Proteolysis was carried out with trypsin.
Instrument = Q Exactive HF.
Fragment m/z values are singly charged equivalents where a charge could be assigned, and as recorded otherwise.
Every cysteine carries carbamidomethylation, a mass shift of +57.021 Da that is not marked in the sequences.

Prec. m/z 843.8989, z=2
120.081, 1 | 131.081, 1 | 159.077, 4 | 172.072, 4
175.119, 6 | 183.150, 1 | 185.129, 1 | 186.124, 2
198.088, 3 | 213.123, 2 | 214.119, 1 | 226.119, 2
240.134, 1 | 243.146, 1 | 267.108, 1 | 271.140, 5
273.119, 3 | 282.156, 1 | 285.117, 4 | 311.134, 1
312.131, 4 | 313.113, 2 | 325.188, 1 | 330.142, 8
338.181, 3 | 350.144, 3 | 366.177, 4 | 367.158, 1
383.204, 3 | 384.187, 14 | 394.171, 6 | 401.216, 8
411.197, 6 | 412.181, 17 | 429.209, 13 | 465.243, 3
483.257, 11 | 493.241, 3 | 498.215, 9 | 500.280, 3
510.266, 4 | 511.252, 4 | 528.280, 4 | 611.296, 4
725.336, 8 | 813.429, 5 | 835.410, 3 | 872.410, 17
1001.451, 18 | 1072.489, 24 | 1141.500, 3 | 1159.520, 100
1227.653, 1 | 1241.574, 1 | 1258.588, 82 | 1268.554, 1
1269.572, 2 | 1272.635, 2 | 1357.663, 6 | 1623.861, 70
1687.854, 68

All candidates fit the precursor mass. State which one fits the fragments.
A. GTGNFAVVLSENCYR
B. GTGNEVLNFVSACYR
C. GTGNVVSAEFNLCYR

The answer is C.

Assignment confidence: 0.99
Peaks accounted for: {"120.081": "imm(F)", "131.081": "a2", "159.077": "b2", "172.072": "int. GN", "175.119": "y1", "186.124": "int. NV-CO", "198.088": "b3-H2O", "214.119": "int. NV", "271.140": "int. GNV", "273.119": "int. TGN", "312.131": "b4-H2O", "313.113": "b4-NH3", "330.142": "b4", "338.181": "y2", "401.216": "a5", "411.197": "b5-H2O", "412.181": "b5-NH3", "429.209": "b5", "498.215": "y3", "500.280": "a6", "510.266": "b6-H2O", "511.252": "b6-NH3", "528.280": "b6", "611.296": "y4", "725.336": "y5", "872.410": "y6", "1001.451": "y7", "1072.489": "y8", "1141.500": "y9-H2O", "1159.520": "y9", "1241.574": "y10-NH3", "1258.588": "y10", "1357.663": "y11"}